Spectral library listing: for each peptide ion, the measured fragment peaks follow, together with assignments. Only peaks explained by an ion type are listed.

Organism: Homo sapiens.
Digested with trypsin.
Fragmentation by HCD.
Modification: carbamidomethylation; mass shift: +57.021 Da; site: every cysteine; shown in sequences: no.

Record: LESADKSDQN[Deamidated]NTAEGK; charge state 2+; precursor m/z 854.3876
129.102	62	y1-18
130.086	10	y1-17
131.082	5	internal-SA-28
147.113	21	y1
159.077	5	internal-SA
186.124	16	y2-18
187.108	4	y2-17
204.135	100	y2
215.139	73	a2
243.134	79	b2
244.129	21	internal-DK
274.104	18	internal-SAD
312.156	14	b3-18
315.167	47	y3-18
330.166	29	b3
333.177	49	y3
383.194	11	b4-18
402.199	8	internal-SADK
403.147	9	internal-ESAD
404.214	43	y4
487.253	5	y5-18
498.220	5	b5-18
505.262	24	y5
516.231	14	b5
596.777	18	y11^2
619.305	26	y6
626.316	5	b6-18
644.277	5	b12-17^2
644.329	8	b6
652.786	8	b12^2
654.291	9	y12^2
689.809	5	y13^2
724.323	5	y14-18^2
724.813	11	y14-17^2
731.358	12	b7
733.325	39	y14^2
788.838	5	y15-18^2
789.335	10	y15-17^2
797.847	8	y15^2
844.380	5	y8-18
845.882	14	precursor-17^2
846.382	22	b8
862.391	21	y8
974.447	10	b9
977.419	21	y9
1046.439	12	y10-18
1064.451	57	y10
1071.457	4	b10-18
1089.472	17	b10
1175.520	5	y11-17
1192.549	19	y11
1203.521	7	b11
1287.540	4	b12-17
1289.565	4	y12-18
1290.556	8	y12-17
1304.558	4	b12
1307.571	18	y12
1357.577	4	b13-18
1378.599	9	y13
1447.636	5	y14-18
1465.645	22	y14
1504.640	6	b14
Est. probability: 0.98

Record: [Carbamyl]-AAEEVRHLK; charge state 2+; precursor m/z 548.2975
101.108	7	immonium K
102.055	21	immonium E
110.072	45	immonium H
115.051	47	b1
129.103	85	y1-18
130.087	59	y1-17
147.113	92	y1
173.092	11	internal-AE-28
186.087	31	b2
201.087	13	internal-AE
251.151	7	internal-HL
260.197	23	y2
315.130	11	b3
326.716	6	y5^2
391.241	7	y6^2
397.257	10	y3
418.704	21	b7^2
446.754	8	y7-18^2
455.758	19	y7^2
491.280	29	y8^2
539.787	100	precursor-17^2
553.356	17	y4
652.425	24	y5
682.321	9	b6-17
699.345	14	b6
764.449	6	y6-17
781.471	34	y6
819.372	17	b7-17
836.400	31	b7
892.494	8	y7-18
910.509	29	y7
932.459	7	b8-17
949.497	11	b8
981.552	15	y8
Est. probability: 0.99

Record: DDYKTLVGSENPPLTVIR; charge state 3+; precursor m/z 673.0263
102.055	24	immonium E
127.050	6	internal-GS-18
129.102	39	internal-VG-28
136.076	37	immonium Y
145.061	5	internal-GS
157.097	3	internal-VG
167.118	4	internal-PP-28
173.129	7	internal-TV-28
175.119	22	y1
183.149	7	internal-PL-28
184.107	5	internal-NP-28
187.144	9	internal-TL-28
195.113	8	internal-PP
197.129	8	internal-TL-18
199.071	8	internal-SE-18
201.124	6	internal-TV
203.066	5	a2
211.144	7	internal-PL
212.103	5	internal-NP
215.139	12	internal-TL
217.081	5	internal-SE
226.082	9	internal-EN-18
231.061	9	b2
244.093	7	internal-EN
288.203	9	y2
292.165	5	internal-YK
340.726	3	y6-18^2
349.731	15	y6^2
387.271	7	y3
388.145	5	internal-GSEN
394.124	4	b3
398.258	100	y7^2
442.304	4	internal-KTLV
488.320	14	y4
601.404	9	y5
605.254	5	b5-18
623.265	6	b5
698.456	85	y6
736.352	10	b6
778.479	4	y7-17
795.509	70	y7
817.406	6	b7-18
835.420	12	b7
909.555	15	y8
1222.552	7	b11
Est. probability: 0.99